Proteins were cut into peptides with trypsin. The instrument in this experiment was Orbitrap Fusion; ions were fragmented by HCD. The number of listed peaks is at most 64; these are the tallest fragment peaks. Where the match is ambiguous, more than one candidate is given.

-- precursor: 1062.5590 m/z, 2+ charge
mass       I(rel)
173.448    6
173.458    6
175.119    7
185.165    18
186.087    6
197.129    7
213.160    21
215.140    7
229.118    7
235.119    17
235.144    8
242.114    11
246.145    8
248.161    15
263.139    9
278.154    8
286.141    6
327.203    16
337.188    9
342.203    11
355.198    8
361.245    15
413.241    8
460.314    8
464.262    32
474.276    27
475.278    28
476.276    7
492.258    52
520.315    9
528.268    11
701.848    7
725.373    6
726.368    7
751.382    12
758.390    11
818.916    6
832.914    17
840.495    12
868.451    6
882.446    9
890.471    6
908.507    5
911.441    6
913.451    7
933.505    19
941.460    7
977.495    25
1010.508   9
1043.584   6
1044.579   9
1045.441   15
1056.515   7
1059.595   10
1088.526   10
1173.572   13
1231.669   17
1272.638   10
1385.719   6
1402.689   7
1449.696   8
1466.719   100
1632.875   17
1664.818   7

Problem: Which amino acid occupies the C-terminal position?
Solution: Lysine, K.

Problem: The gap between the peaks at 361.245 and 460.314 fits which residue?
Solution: The interval measures 99.069 and matches valine (V), residue mass 99.068.

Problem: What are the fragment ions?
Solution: y(2) +TK (248.16); y(3) +L (361.25); y(4) +V (460.31); y(8) (908.51); y(14) (1632.88); b(3) +PGS (242.11); b(4) +I (355.20); b(5) +H (492.26); b(7) +PH (726.37); b(9) +TN (941.46); b(10) +F (1088.53); b(13) +KGE (1402.69); b(13)^2 (701.85); b(14)^2 +V (751.38); b(15) +Y (1664.82); b(15)^2 (832.91); b(16)^2 +V (882.45); y(16)-NH3^2 (933.51); b(4)-H2O (337.19); a(4) (327.20); a(5) (464.26); internal GEV (286.14); internal PHTNFK (725.37)

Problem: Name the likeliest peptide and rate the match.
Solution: PGSIHPHTNFKGEVYVLTK (prob. 0.90)

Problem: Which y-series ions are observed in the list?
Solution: y2, y3, y4, y8 and y14.

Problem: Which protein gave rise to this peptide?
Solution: Elongation factor Tu (tuf, Q8R603), residues 296 to 314.